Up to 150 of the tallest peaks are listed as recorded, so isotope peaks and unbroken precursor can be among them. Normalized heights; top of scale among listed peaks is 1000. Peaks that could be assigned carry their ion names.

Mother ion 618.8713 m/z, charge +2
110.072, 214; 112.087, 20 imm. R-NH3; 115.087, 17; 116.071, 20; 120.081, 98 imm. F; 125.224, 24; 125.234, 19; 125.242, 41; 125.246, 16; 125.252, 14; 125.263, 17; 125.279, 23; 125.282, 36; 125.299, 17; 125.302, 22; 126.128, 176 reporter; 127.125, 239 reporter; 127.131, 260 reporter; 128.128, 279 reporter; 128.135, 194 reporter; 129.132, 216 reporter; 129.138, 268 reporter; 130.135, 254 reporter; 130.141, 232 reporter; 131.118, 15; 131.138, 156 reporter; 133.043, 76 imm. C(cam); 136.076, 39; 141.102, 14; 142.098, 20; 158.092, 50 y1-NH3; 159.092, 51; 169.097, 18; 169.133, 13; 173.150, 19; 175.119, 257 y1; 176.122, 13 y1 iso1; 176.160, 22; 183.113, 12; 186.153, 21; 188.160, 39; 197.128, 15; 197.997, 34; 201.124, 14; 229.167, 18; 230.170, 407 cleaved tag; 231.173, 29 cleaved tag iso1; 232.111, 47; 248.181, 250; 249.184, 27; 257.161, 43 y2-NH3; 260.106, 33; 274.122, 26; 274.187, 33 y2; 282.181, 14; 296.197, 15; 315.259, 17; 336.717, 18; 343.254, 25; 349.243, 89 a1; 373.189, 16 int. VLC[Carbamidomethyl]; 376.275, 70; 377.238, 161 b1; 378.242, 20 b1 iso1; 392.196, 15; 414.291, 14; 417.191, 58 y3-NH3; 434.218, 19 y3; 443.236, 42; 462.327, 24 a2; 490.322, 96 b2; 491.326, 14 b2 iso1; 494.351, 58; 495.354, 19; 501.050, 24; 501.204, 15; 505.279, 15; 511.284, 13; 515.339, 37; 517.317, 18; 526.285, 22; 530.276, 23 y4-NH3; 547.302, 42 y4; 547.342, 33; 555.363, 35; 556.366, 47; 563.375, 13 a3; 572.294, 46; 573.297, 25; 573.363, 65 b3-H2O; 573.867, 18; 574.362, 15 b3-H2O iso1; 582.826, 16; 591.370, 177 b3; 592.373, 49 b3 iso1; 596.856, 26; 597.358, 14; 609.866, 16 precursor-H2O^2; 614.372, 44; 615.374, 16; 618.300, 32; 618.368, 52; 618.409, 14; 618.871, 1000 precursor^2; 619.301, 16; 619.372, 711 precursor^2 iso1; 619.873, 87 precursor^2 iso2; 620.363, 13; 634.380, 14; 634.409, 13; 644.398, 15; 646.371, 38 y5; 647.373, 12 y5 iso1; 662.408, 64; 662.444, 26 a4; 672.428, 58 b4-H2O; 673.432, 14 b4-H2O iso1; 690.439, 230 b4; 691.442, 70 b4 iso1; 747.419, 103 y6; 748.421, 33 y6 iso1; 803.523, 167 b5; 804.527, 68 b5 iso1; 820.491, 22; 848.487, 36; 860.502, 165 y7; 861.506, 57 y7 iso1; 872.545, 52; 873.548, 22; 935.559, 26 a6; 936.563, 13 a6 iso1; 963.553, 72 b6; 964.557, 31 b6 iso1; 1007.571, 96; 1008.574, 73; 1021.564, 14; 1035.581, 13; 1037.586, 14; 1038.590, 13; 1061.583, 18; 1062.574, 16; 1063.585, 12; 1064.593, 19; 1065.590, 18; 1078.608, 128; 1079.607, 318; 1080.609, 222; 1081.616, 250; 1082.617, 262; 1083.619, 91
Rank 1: [TMT6plex]-FLTVLC[Carbamidomethyl]VR
Match probability: 99%
Mods: a TMT 6/10/11-plex tag on the N-terminus and carbamidomethylation on C6
Formula: C54[13C]4H98N13[15N]O13S
Calculated monoisotopic mass: 1235.7263 Da
Precursor error: +1.4 ppm
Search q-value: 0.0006
Residues the ladder does not order: none

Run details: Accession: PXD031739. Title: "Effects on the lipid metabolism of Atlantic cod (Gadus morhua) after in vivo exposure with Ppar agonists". Species of origin: Gadus morhua. The sample: material: liver. The digestion used trypsin. Instrument used: Q Exactive. Fragmentation used: HCD.